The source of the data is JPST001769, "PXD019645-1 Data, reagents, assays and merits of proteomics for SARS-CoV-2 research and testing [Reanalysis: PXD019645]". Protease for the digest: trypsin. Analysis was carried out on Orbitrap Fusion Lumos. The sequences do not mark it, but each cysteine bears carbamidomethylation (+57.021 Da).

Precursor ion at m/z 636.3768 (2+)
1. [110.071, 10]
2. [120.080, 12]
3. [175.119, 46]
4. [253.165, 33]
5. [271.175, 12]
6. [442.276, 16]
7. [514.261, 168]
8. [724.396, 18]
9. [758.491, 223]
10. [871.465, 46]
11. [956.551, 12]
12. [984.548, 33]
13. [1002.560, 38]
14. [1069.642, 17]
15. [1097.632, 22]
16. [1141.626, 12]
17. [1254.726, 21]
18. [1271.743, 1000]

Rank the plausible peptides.
1) IREDPLFIIR 0.99

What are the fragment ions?
y1 at 175.119, y6 at 758.491, y8 at 1002.560, b4 at 514.261, b6 at 724.396, b7 at 871.465, b8 at 984.548, b9 at 1097.632, y2-NH3 at 271.175, y9-NH3 at 1141.626, b2-NH3 at 253.165, a8 at 956.551, a9 at 1069.642, prec at 1271.743, immonium F at 120.080